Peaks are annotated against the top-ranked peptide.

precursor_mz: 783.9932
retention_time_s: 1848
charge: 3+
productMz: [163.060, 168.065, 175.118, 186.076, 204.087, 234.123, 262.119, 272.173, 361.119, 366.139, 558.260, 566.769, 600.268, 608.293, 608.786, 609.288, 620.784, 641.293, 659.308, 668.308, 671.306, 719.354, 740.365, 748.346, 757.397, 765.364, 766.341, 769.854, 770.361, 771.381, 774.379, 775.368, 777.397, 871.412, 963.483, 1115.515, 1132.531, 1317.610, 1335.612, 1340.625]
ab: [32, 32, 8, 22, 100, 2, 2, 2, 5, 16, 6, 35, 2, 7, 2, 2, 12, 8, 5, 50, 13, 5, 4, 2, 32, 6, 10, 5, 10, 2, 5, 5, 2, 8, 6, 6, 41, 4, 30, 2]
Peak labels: y1 175.12; y4 600.27; y5 671.31; y6 770.36; y7 871.41; b2 262.12; a2 234.12; HexNAc-2H2O oxonium 168.07; HexNAc-H2O oxonium 186.08; HexNAc oxonium 204.09; HexHexNAc oxonium 366.14; Y0++ 566.77; Y1++ 668.31; Y2++ 769.85; Y0 1132.53; Y1 1335.61
Candidate peptides:
1) N[Glycan:HexNAc2Hex5]FTVAC[Carbamidomethyl]QHR via the M+1 peak	good, 90%
Modifications: an N-glycan of composition HexNAc2Hex5 on N1 and carbamidomethylation on C6
Chemical formula: C93H149N19O49S
Matched intensity: 69%
Bonds covered: 5 of 8
Protein: Hepatocyte growth factor receptor (MET, P08581)
Residues: 785-793
Protein's organism: Homo sapiens
Observed mass: 2348.958 Da (M+1 peak)
Stretches of unproven order: N1-F2, C6-H8

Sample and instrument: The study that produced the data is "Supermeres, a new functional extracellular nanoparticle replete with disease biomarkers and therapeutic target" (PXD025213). Organism of origin: Homo sapiens. The enzyme used for digestion was trypsin. The instrument in this experiment was Q Exactive Plus; ions were fragmented by HCD.